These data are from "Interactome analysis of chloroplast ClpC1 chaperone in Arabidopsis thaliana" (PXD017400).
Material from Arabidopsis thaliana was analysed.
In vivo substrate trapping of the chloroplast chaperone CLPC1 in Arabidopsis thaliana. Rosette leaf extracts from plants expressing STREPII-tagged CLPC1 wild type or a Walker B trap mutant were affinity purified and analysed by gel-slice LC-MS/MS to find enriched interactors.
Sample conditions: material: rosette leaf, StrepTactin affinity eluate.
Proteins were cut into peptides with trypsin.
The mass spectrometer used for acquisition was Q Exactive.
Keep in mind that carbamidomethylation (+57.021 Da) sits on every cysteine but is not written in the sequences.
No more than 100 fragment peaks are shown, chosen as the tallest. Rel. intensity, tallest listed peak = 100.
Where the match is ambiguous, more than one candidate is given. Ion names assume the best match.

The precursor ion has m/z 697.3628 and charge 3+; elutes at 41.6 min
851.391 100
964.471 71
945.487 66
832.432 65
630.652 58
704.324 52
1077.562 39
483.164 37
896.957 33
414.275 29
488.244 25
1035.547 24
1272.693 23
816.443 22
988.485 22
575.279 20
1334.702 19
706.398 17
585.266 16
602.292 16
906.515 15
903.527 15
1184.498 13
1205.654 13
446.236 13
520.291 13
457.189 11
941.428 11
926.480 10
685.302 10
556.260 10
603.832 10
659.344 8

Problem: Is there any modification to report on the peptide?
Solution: No modification to report.

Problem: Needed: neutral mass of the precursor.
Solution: 2089.067 Da, from (m/z − 1.00728) × 3.

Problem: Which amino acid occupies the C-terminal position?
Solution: Arginine, symbol R.

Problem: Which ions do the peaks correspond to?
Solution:
mz,ion
446.236,y4
556.260,int PETEV
575.279,y5
630.652,y16³⁺
659.344,y11-NH3²⁺
685.302,int PETEVE
704.324,y6
832.432,y14²⁺
851.391,y7
896.957,y15²⁺
945.487,y16²⁺
964.471,y8
1077.562,y9
1205.654,y10
1334.702,y11

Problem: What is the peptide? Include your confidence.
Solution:
1. LSPETEVEKLLFEEAEAR (0.99)